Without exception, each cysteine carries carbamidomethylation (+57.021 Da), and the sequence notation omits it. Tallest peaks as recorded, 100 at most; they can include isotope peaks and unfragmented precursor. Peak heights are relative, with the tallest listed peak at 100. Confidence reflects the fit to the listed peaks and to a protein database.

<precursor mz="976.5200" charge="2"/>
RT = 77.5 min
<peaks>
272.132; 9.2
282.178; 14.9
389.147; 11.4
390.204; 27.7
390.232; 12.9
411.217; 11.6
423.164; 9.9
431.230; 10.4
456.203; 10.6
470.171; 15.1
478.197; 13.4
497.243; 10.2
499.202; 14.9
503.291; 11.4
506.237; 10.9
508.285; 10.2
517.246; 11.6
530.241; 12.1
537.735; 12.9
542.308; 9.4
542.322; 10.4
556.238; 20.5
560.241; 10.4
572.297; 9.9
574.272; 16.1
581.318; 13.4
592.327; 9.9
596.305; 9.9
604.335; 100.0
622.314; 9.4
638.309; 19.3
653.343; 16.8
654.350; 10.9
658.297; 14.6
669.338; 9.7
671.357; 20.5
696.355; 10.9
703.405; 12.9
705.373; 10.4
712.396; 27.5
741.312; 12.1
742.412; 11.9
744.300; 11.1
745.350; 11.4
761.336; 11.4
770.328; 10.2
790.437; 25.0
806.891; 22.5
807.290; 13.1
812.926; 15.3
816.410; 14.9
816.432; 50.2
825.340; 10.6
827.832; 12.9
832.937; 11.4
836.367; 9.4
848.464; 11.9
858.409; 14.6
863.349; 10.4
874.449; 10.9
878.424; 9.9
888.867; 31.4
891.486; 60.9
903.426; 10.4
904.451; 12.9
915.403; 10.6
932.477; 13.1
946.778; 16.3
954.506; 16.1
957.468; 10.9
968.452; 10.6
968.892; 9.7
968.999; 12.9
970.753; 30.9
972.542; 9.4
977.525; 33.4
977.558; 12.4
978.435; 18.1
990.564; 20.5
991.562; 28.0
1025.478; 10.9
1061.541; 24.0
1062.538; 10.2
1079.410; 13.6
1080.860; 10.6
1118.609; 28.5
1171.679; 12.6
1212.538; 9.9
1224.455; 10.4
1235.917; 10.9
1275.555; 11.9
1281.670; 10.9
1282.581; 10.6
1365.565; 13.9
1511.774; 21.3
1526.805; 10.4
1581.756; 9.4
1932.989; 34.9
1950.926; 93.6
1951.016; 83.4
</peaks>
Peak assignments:
* 272.132 = y2-NH3
* 390.204 = y3
* 503.291 = y4
* 604.335 = y5
* 653.343 = b6-H2O
* 654.350 = b6-H2O 13C
* 671.357 = b6
* 703.405 = y6
* 790.437 = y7
* 812.926 = y14++
* 816.410 = b7-H2O
* 874.449 = y8-NH3
* 891.486 = y8
* 972.542 = y9-H2O
* 990.564 = y9
* 1061.541 = b9
* 1062.538 = b9 13C
* 1118.609 = y10
* 1281.670 = y11
* 1511.774 = y13
First choice: VDLLETYQVTSVTITNR - very high
Neutral mass: 1951.025 Da

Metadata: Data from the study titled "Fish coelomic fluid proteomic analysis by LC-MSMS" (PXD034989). Protease: trypsin. Mass spectrometer: timsTOF Pro.